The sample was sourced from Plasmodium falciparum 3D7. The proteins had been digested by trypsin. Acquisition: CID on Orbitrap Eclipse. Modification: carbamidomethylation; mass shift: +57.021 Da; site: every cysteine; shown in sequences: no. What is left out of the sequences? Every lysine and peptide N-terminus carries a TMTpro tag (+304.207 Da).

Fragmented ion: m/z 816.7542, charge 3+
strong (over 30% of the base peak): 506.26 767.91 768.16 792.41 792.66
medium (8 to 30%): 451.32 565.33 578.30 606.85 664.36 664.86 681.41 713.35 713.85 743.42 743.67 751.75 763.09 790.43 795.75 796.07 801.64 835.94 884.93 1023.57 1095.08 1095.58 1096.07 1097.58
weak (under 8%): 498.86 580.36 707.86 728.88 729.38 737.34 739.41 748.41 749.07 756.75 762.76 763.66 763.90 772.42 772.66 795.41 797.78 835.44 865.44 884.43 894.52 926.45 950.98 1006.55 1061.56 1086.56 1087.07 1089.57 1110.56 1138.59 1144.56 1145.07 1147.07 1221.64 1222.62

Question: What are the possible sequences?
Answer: NKYDT(ph)DENVTEK
Assignment confidence: confident

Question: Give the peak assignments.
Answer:
  451.32 y1
  580.36 y2
  681.41 y3
  894.52 y5
  1023.57 y6
  1138.59 y7
  565.33 b4++
  713.35 b6++
  884.43 b9++
  1221.64 y8-H3PO4
  606.85 b5-H3PO4++
  664.36 b6-H3PO4++
  728.88 b7-H3PO4++
  835.44 b9-H3PO4++
  664.86 b6-H3PO4++ M+1
  713.85 b6++ M+1
  729.38 b7-H3PO4++ M+1
  884.93 b9++ M+1

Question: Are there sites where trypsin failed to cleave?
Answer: 1, namely after K2.